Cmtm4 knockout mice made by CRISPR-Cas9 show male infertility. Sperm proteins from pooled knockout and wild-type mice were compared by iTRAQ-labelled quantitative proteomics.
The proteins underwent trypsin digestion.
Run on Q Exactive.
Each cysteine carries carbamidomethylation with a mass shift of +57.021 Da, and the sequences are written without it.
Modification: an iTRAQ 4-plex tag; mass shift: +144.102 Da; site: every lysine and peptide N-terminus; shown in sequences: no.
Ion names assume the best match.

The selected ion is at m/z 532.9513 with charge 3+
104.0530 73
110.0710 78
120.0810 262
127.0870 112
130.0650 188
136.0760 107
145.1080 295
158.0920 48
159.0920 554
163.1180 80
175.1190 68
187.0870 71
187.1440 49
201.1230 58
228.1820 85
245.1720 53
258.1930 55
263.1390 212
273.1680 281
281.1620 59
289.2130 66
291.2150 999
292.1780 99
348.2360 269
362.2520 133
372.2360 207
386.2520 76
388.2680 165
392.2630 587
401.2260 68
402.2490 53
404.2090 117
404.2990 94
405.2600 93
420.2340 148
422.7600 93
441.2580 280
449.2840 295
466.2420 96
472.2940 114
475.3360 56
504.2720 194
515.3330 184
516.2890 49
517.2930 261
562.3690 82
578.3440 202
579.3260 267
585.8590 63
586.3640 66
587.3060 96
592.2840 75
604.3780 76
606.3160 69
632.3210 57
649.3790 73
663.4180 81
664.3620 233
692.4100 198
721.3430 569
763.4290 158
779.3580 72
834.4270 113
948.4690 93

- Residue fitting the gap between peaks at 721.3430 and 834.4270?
  The separation is 113.0840, consistent with leucine or isoleucine (L/I) at residue mass 113.0841.

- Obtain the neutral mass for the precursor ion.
  With 1.00728 as the proton mass, (m/z − 1.00728) × 3 = 1595.832 Da.

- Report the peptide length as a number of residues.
  Number of residues: 10.

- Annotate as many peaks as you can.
  291.2150 = y_1; 392.2630 = y_2; 578.3440 = y_3; 649.3790 = y_4; 763.4290 = y_5; 292.1780 = b_1; 420.2340 = b_2; 606.3160 = b_3; 721.3430 = b_4; 834.4270 = b_5; 948.4690 = b_6; 281.1620 = y_3-NH3++; 120.0810 = immonium F; 159.0920 = immonium W; 145.1080 = cleaved tag

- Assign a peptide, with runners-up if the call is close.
  1. FQWDLNAWTK (prob. 99%)

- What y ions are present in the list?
  y1, y2, y3, y4 and y5.

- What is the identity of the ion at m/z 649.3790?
  m/z 649.3790 = y_4; the last 4 residues (AWTK), charge 1+.

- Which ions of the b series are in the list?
  b1, b2, b3, b4, b5 and b6.